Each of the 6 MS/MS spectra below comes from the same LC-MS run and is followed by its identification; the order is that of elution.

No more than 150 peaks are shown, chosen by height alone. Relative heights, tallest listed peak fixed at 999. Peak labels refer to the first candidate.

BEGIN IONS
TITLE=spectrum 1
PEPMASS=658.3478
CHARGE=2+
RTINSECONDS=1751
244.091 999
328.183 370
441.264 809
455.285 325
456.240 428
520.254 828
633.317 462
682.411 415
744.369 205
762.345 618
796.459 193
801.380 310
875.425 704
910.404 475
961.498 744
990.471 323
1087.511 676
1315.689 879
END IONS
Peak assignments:
520.254  y5
762.345  y7 +QN
875.425  y8 +L
990.471  y9 +D
441.264  b4
682.411  b6 +LQ
796.459  b7 +N
244.091  y3-NH3
328.183  int. IVD
Match: IIVDLQNKMAGN (confidence 85%)
Mods: none; Chemical formula: C56H98N16O18S; Calculated mass: 1314.6966 Da; Precursor error: -11.8 ppm; Intensity explained: 54%; Neutral mass: 1314.681 Da

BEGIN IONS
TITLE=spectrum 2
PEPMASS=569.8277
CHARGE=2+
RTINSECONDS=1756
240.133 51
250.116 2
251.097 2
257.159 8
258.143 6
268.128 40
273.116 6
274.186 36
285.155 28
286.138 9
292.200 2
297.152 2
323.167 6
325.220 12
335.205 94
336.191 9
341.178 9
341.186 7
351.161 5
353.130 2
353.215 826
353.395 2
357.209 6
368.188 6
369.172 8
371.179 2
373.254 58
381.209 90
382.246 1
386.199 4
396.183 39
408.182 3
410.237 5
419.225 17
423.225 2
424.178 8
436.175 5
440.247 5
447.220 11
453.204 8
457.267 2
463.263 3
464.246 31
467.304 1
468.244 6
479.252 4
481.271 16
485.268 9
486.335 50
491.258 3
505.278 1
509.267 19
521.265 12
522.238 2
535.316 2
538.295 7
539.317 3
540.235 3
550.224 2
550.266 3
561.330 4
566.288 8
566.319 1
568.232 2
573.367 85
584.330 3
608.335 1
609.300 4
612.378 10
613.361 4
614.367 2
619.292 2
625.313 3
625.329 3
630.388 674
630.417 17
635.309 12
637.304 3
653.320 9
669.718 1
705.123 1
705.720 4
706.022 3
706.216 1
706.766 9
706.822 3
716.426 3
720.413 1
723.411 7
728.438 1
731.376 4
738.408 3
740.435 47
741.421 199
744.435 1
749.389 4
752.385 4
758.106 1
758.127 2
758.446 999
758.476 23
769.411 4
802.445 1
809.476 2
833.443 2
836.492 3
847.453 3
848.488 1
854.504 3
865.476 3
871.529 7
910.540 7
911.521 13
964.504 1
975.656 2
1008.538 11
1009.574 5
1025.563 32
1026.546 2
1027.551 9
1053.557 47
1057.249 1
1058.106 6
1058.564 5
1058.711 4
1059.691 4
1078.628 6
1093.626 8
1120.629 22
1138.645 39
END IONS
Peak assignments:
274.186  y2 +VR
373.254  y3 +V
486.335  y4 +I
573.367  y5 +S
630.388  y6 +G
758.446  y7 +Q
871.529  y8 +I
1025.563  y10 +D(-h2o)G
268.128  b3 +LD(-h2o)G
381.209  b4 +I
509.267  b5 +Q
566.288  b6 +G
653.320  b7 +S
865.476  b9 +IV
257.159  y2-NH3
612.378  y6-H2O
613.361  y6-NH3
740.435  y7-H2O
741.421  y7-NH3
854.504  y8-NH3
910.540  y9-H2O
911.521  y9-NH3
1008.538  y10-NH3
250.116  b3-H2O
491.258  b5-H2O
635.309  b7-H2O
847.453  b9-H2O
240.133  a3
353.215  a4
481.271  a5
538.295  a6
625.329  a7
1138.645  precursor
258.143  int. GSI
273.116  int. QGS
357.209  int. GSIV
386.199  int. IQGS
396.183  int. D(-h2o)GIQ
614.367  y6-NH3 isotope
Match: LD(-h2o)GIQGSIVVR (confidence 90%)
Mods: dehydration on D2; Chemical formula: C50H87N15O15; Calculated mass: 1137.6506 Da; Precursor error: -8.6 ppm; Intensity explained: 85%; Neutral mass: 1137.641 Da

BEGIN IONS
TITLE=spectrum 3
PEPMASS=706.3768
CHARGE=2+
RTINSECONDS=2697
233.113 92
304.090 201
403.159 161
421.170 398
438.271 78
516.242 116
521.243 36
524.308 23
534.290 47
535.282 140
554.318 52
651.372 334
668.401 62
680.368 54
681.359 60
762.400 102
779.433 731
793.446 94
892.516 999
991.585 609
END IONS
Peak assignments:
233.113  y2 +DV
421.170  y4 +MG
438.271  b5
651.372  b7 +NV
779.433  b8 +Q
892.516  b9 +I
991.585  b10 +V
403.159  y4-H2O
534.290  b6-H2O
535.282  b6-NH3
762.400  b8-NH3
Match: VPLGANVQIVMGDV (confidence 90%)
Mods: none; Chemical formula: C62H106N16O19S; Calculated mass: 1410.7541 Da; Precursor error: -10.6 ppm; Intensity explained: 84%; Neutral mass: 1410.739 Da

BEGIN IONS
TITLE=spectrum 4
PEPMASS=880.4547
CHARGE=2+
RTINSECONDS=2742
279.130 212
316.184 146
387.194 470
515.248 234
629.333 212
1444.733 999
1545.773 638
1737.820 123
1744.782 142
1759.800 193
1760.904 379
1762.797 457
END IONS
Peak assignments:
387.194  y3 +PDR
515.248  y4 +Q
1444.733  y12
1545.773  y13 +T
316.184  b3 +TLT
Match: TLTPLNLESYLQPDR (confidence 90%)
Mods: none; Chemical formula: C78H126N20O26; Calculated mass: 1758.9152 Da; Precursor error: -11.6 ppm; Intensity explained: 59%; Neutral mass: 1758.895 Da

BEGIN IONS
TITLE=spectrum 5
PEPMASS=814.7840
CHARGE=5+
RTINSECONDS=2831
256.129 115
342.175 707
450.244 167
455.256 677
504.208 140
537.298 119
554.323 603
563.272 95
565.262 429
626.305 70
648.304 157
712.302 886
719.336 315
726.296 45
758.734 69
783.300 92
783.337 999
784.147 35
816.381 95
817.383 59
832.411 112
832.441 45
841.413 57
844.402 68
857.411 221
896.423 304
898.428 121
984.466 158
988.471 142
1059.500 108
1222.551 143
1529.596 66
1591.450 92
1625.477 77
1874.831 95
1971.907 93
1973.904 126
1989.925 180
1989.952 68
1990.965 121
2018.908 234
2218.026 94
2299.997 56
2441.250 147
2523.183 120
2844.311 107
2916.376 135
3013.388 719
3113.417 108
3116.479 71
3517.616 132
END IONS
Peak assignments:
450.244  y3 +QFR
565.262  y4 +D
712.302  y5 +M(ox)
783.337  y6 +A
896.423  y7 +I
2916.376  y24
3013.388  y25 +P
342.175  b3 +NVQ
455.256  b4 +I
554.323  b5 +V
857.411  b8 +MGD
648.304  y5-CH4SO
719.336  y6-CH4SO
563.272  y9-NH3 2+
537.298  b5-NH3
256.129  int. PAS
Match: NVQIVMGDVTPASDLHHPFHLHGYDFFVIAM(ox)DQFR (confidence 90%)
Mods: oxidation on M31; Chemical formula: C186H269N49O51S2; Calculated mass: 4068.9403 Da; Precursor error: -13.9 ppm; Intensity explained: 65%; Neutral mass: 4068.884 Da

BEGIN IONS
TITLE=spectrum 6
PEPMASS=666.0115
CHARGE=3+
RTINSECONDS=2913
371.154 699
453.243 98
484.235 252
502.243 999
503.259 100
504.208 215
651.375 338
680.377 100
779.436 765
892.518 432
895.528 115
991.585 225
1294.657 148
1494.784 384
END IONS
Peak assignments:
502.243  y5
651.375  b7
779.436  b8 +Q
892.518  b9 +I
991.585  b10 +V
1294.657  b13 +MGD
1494.784  b15 +VT
484.235  y5-H2O
371.154  int. PASD
453.243  int. PLGAN
Match: VPLGANVQIVMGDVTPASDL (confidence 90%)
Mods: none; Chemical formula: C87H146N22O29S; Calculated mass: 1995.0347 Da; Precursor error: -11.0 ppm; Intensity explained: 89%; Neutral mass: 1995.013 Da

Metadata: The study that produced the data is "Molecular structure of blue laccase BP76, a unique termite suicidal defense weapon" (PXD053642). Organism of origin: Neocapritermes taracua. The protein sample was treated with trypsin for digestion. Analysis was carried out on timsTOF SCP.